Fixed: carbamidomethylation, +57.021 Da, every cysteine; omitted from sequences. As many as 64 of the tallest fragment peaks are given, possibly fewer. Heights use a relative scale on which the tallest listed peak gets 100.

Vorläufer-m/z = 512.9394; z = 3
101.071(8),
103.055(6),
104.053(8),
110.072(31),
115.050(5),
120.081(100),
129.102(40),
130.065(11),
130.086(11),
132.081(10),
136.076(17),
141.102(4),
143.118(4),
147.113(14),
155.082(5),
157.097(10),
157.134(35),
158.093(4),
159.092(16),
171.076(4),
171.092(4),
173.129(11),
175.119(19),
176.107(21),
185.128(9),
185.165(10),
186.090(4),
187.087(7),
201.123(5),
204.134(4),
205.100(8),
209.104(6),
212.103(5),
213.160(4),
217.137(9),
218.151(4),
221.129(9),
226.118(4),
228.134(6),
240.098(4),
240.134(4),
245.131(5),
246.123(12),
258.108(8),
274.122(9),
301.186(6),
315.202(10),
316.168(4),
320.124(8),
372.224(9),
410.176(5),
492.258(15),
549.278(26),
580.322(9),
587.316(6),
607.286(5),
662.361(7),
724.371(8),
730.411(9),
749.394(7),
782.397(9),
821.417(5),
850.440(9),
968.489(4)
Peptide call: AISSTVQTSLGPYGR
P(correct): 0.99
Precursor mass error: +1.3 ppm
Intensity explained: 23%
From protein: T-complex protein 1 subunit theta (NCU07567, Q7S1Y6)
Position in protein: 37-51
Taxon: Neurospora crassa
Annotation:
101.071: imm. Q
136.076: imm. Y
157.134: a2
158.093: y1-NH3
175.119: y1
185.128: b2
492.258: y4
549.278: y5
662.361: y6
749.394: y7
850.440: y8

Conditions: The sample originates from Neurospora crassa. Sample conditions: strain: FGSC 2489; genotype: wild type; medium: Vogel's salts, pre-grown on 2% sucrose; treatment: glucomannodextrins; dose: 2 mM; time: 2 minute. Proteins were cut into peptides with trypsin. Mass spectrometer: Q Exactive.